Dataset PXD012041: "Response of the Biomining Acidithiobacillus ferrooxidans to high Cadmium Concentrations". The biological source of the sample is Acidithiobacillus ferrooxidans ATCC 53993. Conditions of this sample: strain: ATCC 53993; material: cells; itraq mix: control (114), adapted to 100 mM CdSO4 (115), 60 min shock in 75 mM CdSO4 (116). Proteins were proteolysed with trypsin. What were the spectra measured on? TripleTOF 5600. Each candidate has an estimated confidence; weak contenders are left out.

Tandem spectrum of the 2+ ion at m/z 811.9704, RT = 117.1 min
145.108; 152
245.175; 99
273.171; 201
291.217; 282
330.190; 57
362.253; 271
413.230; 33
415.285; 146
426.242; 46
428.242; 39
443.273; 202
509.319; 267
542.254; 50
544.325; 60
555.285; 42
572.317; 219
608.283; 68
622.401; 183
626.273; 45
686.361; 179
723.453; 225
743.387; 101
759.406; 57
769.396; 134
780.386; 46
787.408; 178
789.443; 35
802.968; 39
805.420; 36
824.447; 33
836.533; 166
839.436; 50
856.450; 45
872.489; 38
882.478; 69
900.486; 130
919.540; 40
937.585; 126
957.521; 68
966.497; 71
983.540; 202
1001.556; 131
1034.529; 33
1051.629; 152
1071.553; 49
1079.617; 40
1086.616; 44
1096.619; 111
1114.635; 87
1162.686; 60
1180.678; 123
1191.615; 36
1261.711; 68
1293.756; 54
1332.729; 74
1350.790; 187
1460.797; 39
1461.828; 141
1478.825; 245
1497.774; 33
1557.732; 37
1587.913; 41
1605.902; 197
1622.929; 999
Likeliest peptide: [iTRAQ4plex]-QGLENTLTLFAK[iTRAQ4plex] (99%)
PTMs: an iTRAQ 4-plex tag on the N-terminus and an iTRAQ 4-plex tag on K12; Calculated monoisotopic mass: 1621.9283 Da; Error: -1.3 ppm; Share of listed intensity explained: 75%; Cleavages seen: 11 of 11; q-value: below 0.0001; Taxon: Acidithiobacillus ferrooxidans
Explained peaks:
y1 291.217
y2 362.253
y3 509.319
y4 622.401
y5 723.453
y6 836.533
y7 937.585
y8 1051.629
y9 1180.678
y10 1293.756
y11 1350.790
b1 273.171
b2 330.190
b3 443.273
b4 572.317
b5 686.361
b6 787.408
b7 900.486
b8 1001.556
b9 1114.635
b10 1261.711
b11 1332.729
b3-NH3 426.242
b4-NH3 555.285
b6-H2O 769.396
b7-H2O 882.478
b8-H2O 983.540
b9-H2O 1096.619
a1 245.175
a3 415.285
a4 544.325
prec-H2O 2+ 802.968
prec 1622.929
tag ion 145.108